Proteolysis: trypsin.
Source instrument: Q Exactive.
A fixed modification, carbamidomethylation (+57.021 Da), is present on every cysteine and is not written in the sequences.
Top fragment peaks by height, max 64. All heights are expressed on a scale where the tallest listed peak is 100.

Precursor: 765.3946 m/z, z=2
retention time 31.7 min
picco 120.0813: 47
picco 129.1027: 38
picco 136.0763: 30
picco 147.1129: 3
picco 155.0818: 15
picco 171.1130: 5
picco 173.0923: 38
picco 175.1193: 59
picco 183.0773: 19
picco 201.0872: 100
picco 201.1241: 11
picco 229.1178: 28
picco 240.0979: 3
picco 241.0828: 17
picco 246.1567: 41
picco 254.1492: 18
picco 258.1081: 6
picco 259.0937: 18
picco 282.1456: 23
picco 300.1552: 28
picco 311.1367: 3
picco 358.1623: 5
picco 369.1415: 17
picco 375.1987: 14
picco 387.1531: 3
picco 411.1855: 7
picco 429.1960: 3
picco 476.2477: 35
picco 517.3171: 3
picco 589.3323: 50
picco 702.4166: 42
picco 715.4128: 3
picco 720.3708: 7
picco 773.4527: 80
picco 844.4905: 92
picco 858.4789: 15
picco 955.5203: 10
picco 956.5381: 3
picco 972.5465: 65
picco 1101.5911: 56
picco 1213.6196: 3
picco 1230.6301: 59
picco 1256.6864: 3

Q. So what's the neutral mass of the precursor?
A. 1528.775 Da, calculated as (m/z − 1.00728) × 2.

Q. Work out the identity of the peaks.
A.
171.11,internal AV
173.09,a2
175.12,y1
183.08,b2-H2O
201.09,b2
201.12,internal VE-CO
229.12,internal VE
240.10,internal EQ-H2O
241.08,internal EE-H2O
246.16,y2
258.11,internal EQ
259.09,internal EE
282.15,b3-H2O
300.16,b3
358.16,internal VEE
369.14,internal EEQ-H2O
375.20,y3
387.15,internal EEQ
411.19,b4-H2O
429.20,b4
476.25,y4
589.33,y5
702.42,y6
773.45,y7
844.49,y8
955.52,y9-NH3
972.55,y9
1101.59,y10
1213.62,y11-NH3
1230.63,y11

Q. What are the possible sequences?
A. EAVEEQAALLTEAR
Certainty: confident

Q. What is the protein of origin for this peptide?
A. SURP motif domain-containing protein (LMXM_19_0650, E9AS17), residues 819 to 832.

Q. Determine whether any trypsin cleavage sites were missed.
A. None were missed.

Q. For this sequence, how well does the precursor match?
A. The deviation from the calculated m/z of 765.3939 is +0.9 ppm.